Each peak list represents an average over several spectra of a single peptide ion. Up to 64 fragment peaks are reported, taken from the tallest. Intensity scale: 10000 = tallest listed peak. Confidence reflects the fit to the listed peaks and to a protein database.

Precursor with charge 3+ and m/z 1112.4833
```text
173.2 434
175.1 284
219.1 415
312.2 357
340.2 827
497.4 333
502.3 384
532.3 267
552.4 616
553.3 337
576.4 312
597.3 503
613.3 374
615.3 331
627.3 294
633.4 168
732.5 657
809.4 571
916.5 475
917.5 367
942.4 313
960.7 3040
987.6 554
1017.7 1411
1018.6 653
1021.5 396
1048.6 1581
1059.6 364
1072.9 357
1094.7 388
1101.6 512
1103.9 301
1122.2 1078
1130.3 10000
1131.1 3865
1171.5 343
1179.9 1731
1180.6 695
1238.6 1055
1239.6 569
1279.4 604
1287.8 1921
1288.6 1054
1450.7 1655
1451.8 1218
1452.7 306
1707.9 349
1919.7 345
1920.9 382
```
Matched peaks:
175.1: y1 +R
916.5: y8
987.6: y9 +A
1101.6: y10 +N
1238.6: y11 +H
1450.7: y13 +PD
1707.9: y15 +QE
960.7: y17 2+ +PD
1017.7: y18 2+ +N
1130.3: y20 2+ +PQ
1179.9: y21 2+ +V
1287.8: y23 2+ +SE
576.4: b5
1059.6: b10-H2O
219.1: a2
1239.6: y11 M+1
1451.8: y13 M+1
Ranked matches: {"DMSLESVSEVPQNPDQEPDHNASEGNQEPR": 0.90}
Modified residues: none
Theoretical neutral mass: 3334.4280 Da
Matched intensity: 57%
Order not shown by the fragments: D1-E5, S6-V7, S8-E9, P11-Q12, P14-D15, Q16-E17, P18-D19, S23-P29

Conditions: Sample source (organism): Zea mays. Which fragmentation method? HCD. Expect fragment mass errors of up to 0.5 m/z.